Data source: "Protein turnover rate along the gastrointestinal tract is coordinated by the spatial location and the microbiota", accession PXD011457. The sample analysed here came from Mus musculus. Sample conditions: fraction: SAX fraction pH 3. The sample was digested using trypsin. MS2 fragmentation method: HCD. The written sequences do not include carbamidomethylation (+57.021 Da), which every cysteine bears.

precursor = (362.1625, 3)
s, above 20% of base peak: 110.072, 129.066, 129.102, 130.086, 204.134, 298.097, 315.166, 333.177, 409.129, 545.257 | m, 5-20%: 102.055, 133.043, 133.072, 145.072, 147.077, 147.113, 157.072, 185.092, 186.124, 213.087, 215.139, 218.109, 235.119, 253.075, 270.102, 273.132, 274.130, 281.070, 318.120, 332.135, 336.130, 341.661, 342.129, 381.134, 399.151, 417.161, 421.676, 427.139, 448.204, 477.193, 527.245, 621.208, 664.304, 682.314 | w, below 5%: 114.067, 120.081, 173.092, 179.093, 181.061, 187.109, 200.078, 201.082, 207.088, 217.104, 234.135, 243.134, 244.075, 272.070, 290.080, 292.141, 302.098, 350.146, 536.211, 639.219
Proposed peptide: IECHPDEGK - 0.99
Mods: only the fixed ones
Formula: C44H69N13O17S
Precursor mass error: +0.1 ppm
Share of listed intensity explained: 73%
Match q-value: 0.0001
Measured neutral mass: 1083.466 Da
Order not shown by the fragments: I1-E2
Interpreted peaks: 147.113 (y1), 204.134 (y2), 333.177 (y3), 448.204 (y4), 545.257 (y5), 273.132 (y5^2), 682.314 (y6), 341.661 (y6^2), 421.676 (y7^2), 243.134 (b2), 129.102 (y1-18), 130.086 (y1-17), 186.124 (y2-18), 187.109 (y2-17), 315.166 (y3-18), 527.245 (y5-18), 664.304 (y6-18), 477.193 (y8-18^2), 215.139 (a2), 185.092 (int PD-28), 213.087 (int PD), 235.119 (int HP), 270.102 (int CH-28), 272.070 (int EC-18), 290.080 (int EC), 298.097 (int CH), 302.098 (int DEG), 342.129 (int PDE), 350.146 (int HPD), 399.151 (int PDEG), 409.129 (int ECH-18), 427.139 (int ECH), 102.055 (E immonium), 110.072 (H immonium), 133.043 (C(cam) immonium)